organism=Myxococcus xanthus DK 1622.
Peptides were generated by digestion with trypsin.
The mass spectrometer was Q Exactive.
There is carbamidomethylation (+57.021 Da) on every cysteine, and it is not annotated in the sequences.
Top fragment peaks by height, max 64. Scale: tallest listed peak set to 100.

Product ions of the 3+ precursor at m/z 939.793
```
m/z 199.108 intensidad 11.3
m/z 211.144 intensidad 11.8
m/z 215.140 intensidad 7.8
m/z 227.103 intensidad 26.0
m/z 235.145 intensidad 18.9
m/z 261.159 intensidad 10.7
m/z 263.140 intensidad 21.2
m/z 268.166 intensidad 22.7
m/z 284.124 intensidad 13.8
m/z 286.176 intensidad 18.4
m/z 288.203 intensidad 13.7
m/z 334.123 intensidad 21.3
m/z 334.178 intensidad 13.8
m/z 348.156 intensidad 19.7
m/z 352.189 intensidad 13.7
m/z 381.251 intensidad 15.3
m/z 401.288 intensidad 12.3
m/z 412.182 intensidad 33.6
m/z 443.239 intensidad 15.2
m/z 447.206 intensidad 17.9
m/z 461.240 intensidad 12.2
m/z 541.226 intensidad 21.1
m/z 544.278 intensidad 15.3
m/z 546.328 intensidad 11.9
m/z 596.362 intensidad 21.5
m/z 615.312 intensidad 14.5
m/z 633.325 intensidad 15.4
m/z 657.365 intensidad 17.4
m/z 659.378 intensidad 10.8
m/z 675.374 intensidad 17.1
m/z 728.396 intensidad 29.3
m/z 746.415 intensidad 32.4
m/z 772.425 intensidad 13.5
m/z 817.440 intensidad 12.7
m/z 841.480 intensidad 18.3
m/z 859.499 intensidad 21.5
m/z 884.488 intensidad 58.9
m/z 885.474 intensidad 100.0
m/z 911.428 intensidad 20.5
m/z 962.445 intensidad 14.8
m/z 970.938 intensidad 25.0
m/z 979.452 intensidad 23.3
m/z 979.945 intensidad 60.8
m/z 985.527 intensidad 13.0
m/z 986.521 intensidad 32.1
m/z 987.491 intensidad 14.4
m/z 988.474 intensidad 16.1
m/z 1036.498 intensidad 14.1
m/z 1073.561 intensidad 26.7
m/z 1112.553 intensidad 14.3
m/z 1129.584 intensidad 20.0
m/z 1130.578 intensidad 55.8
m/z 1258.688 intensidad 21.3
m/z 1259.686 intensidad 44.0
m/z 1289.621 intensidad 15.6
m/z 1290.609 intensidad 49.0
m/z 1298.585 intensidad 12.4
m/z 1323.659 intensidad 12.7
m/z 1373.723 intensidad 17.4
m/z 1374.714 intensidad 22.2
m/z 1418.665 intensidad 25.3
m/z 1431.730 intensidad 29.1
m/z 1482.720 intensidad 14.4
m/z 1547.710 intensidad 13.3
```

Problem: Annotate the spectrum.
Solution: 288.20 [y2 +LR] | 401.29 [y3 +L] | 659.38 [y5 +EQ[Deamidated]] | 885.47 [y7 +PE] | 443.24 [y7²⁺] | 986.52 [y8 +T] | 1073.56 [y9 +S] | 1130.58 [y10 +G] | 1290.61 [y11 +C] | 1418.67 [y13 +GA] | 1547.71 [y14 +E] | 979.95 [y18²⁺] | 1036.50 [y19²⁺ +L] | 286.18 [b3 +ALT] | 546.33 [b5 +LF] | 675.37 [b6 +E] | 746.42 [b7 +A] | 859.50 [b8 +L] | 1112.55 [y10-H2O] | 970.94 [y18-H2O²⁺] | 268.17 [b3-H2O] | 381.25 [b4-H2O] | 657.37 [b6-H2O] | 728.40 [b7-H2O] | 841.48 [b8-H2O] | 199.11 [int TP] | 211.14 [int LP] | 215.14 [int LT] | 227.10 [int PE] | 261.16 [int LF] | 284.12 [int PEG] | 348.16 [int FEA] | 412.18 [int PEGQ] | 461.24 [int LFEA] | 541.23 [int PEGQE]

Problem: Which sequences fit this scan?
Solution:
  ALTLFEALPEGQEGACGSTPEEQ[Deamidated]LLR | secure, 98%

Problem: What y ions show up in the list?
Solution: y2, y3, y5, y7, y8, y9, y10, y11, y13, y14, y18 and y19.

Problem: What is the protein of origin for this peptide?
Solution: TonB-dependent receptor (MXAN_1450, Q1DCB6), residues 549 to 574.

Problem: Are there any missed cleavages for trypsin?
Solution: Count: 0.

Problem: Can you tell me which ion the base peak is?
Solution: Ion y7 is the peak at m/z 885.474: the last 7 residues (PEEQLLR), charge 1+.